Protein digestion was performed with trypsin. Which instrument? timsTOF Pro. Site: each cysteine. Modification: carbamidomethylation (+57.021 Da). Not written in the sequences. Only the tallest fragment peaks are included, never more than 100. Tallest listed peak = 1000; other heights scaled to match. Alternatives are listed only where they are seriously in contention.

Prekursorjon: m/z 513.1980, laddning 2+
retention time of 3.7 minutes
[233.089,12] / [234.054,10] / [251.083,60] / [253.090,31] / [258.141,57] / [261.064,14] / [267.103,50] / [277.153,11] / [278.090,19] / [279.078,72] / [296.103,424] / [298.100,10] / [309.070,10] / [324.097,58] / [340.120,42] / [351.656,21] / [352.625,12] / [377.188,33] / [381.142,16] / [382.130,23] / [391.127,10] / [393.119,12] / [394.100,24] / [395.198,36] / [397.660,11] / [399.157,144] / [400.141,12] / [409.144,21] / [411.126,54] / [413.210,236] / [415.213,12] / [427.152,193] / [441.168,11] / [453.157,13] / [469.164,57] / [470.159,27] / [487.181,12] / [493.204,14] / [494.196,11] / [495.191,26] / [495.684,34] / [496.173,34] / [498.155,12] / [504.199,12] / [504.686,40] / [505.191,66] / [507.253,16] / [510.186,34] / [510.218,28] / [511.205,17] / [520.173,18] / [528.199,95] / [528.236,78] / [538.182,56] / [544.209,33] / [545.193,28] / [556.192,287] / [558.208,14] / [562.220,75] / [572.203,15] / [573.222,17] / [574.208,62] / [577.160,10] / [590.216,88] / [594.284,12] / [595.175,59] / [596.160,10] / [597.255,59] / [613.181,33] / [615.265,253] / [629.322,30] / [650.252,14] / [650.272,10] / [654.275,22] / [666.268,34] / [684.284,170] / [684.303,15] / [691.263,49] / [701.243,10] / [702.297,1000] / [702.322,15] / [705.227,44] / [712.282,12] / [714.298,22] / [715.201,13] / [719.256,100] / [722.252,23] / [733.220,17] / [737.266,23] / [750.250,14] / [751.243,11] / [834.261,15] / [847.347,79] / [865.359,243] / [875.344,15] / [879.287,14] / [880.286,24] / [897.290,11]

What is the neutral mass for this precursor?
Neutral mass = 2 × (m/z − 1.00728) = 1024.381 Da.

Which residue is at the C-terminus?
Lysine [K].

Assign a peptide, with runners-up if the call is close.
CYSSDHEK
Match probability: 0.99

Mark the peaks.
253.090 internal-DH, 258.141 y2-H2O, 267.103 internal-HE, 296.103 a2, 324.097 b2, 340.120 internal-SDH, 351.656 y6++, 382.130 internal-DHE, 393.119 b3-H2O, 395.198 y3-H2O, 411.126 b3, 413.210 y3, 427.152 internal-SSDH, 453.157 internal-YSSD, 469.164 internal-SDHE, 498.155 b4, 504.199 precursor-H2O++, 504.686 precursor-NH3++, 510.218 y4-H2O, 511.205 y4-NH3, 528.236 y4, 595.175 b5-H2O, 597.255 y5-H2O, 613.181 b5, 615.265 y5, 684.284 y6-H2O, 702.297 y6, 722.252 a6, 750.250 b6, 847.347 y7-H2O, 865.359 y7, 879.287 b7

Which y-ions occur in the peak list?
y3, y4, y5, y6 and y7.

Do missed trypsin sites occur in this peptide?
No site was missed.

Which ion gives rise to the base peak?
Assignment for m/z 702.297: y6, i.e. the last 6 residues (SSDHEK), charge 1+.